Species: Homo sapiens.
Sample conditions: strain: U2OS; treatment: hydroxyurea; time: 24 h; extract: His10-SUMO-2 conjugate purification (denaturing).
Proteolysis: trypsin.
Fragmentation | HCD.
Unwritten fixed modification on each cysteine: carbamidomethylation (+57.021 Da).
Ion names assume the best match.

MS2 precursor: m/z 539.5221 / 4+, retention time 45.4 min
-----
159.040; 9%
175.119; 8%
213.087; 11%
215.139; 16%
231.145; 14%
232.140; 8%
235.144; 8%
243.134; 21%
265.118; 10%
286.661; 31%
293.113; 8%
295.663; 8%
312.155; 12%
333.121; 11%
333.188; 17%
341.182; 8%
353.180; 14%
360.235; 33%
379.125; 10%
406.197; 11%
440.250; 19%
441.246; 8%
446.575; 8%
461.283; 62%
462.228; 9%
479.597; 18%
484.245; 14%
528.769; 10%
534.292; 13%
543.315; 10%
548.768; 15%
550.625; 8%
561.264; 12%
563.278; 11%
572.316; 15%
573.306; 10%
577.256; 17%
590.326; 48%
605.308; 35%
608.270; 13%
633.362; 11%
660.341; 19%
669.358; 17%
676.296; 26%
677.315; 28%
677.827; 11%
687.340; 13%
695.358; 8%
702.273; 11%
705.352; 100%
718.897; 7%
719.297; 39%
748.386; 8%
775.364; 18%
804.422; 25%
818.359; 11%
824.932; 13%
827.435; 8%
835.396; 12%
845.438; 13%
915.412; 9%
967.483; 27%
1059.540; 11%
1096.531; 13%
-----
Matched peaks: b1 (159.040); internal PD (213.087); internal IE-CO (215.139); y4^2+ (231.145); internal IE (243.134); internal EY-CO (265.118); y5-H2O^2+ (286.661); internal EY (293.113); y5^2+ (295.663); internal PDV (312.155); internal KPD (341.182); y6^2+ (353.180); y3 (360.235); b3 (379.125); internal IEY (406.197); internal KPDV (440.250); y11^3+ (446.575); y4 (461.283); y12^3+ (479.597); y8^2+ (484.245); internal KIEY (534.292); y9^2+ (548.768); y5-H2O (572.316); y5 (590.326); y10^2+ (605.308); y11^2+ (669.358); y6-H2O (687.340); b6-NH3 (702.273); y6 (705.352); y12^2+ (718.897); b6 (719.297); y7 (804.422); y14^2+ (824.932); y8 (967.483); b9 (1059.540); y9 (1096.531)
Best candidate: (carb)-DGYKPDVKIEYVDETGRK [0.99]
Modified residues: carbamylation on the N-terminus
Intensity explained: 68%
Species: Homo sapiens